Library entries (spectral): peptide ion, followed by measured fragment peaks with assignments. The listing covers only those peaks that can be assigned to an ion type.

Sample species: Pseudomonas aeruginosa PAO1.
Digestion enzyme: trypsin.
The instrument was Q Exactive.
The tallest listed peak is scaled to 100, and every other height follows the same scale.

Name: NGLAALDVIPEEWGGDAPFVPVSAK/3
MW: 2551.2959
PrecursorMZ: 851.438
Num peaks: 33
159.091 26 imm W
172.071 6 b2
185.164 6 int(VI-CO)
187.107 3 int(VS)
197.127 6 int(VP)
199.107 4 int(PE-CO)
201.123 5 y2-NH3
213.158 4 int(VI)
217.132 6 int(PF-CO)
227.102 18 int(PE)
230.075 4 int(GGD)
242.149 4 y5-H2O²⁺
245.127 7 int(PF)
247.143 4 int(FV)
285.155 22 b3
305.181 19 y3
328.187 14 int(LDV)
339.165 6 b4-NH3
344.197 6 int(PFV)
356.144 27 int(PEE)
356.188 6 b4
371.190 5 int(AALD)
410.201 6 b5-NH3
422.749 5 y8²⁺
427.228 7 b5
501.301 100 y5
523.289 4 b6-NH3
600.368 13 y6
754.404 20 b8
844.494 42 y8
867.489 6 b9
915.529 15 y9
1144.597 19 y12
Confidence in the match: 0.99

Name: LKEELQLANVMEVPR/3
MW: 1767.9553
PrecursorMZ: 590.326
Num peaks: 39
157.133 3 int(LA-CO)
158.092 4 y1-NH3
175.119 14 y1
185.128 4 int(LA)
186.087 8 int(AN)
186.123 14 y3²⁺
197.128 4 int(VP)
214.118 6 int(NV)
233.095 3 int(ME-CO)
242.149 9 int(LQ)
242.185 7 b2
255.144 30 y2-NH3
259.092 5 int(EE)
261.090 9 int(ME)
272.171 28 y2
285.155 3 int(ANV)
299.170 5 int(LAN)
353.218 4 b3-H2O
354.216 3 y3-NH3
360.158 3 int(VME)
371.241 36 y3
474.201 3 int(NVME)
482.274 11 y4-H2O
500.282 72 y4
613.358 6 b5
631.321 100 y5
723.399 3 b6-H2O
724.388 8 b6-NH3
730.389 23 y6
741.413 24 b6
837.474 3 b7-NH3
844.432 42 y7
854.498 11 b7
898.439 8 y8-NH3
915.466 14 y8
925.540 8 b8
1011.531 3 y9-NH3
1028.550 5 y9
1039.576 13 b9
Confidence in the match: 0.99

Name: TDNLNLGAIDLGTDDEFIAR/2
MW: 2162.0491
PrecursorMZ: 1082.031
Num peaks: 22
175.119 17 y1
200.139 5 int(NL-CO)
217.081 5 b2
228.134 17 int(NL)
246.155 7 y2
331.123 26 b3
444.209 16 b4
506.310 6 y4
541.227 8 b5-NH3
635.352 22 y5
671.332 14 b6
750.377 19 y6
782.368 12 b8-NH3
966.438 6 y8
1023.467 43 y9
1136.553 42 y10
1251.585 63 y11
1364.676 36 y12
1435.712 21 y13
1474.717 6 y14-H2O
1492.729 100 y14
1719.872 21 y16
Confidence in the match: 0.99